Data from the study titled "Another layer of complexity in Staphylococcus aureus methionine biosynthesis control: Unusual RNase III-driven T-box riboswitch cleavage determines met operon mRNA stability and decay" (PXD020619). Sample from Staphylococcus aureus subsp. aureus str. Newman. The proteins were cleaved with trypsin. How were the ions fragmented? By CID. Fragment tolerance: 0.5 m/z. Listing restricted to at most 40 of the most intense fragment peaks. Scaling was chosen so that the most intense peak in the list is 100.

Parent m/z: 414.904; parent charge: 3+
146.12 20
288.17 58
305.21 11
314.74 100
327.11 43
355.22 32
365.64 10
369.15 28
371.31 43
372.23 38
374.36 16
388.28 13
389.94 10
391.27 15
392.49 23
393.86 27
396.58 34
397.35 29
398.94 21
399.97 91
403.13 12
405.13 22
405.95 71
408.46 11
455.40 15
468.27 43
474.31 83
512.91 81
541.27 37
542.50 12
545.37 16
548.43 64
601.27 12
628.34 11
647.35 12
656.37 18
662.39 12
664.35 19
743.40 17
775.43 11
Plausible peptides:
- FADKVTIVH[Carbamidomethyl]R: more likely than not, 75%
- anything else: less likely, 25%
Annotation: 369.15: y2, 468.27: y3, 391.27: y6^2+, 455.40: y7^2+, 512.91: y8^2+, 548.43: y9^2+, 662.39: b6, 775.43: b7, 388.28: b7^2+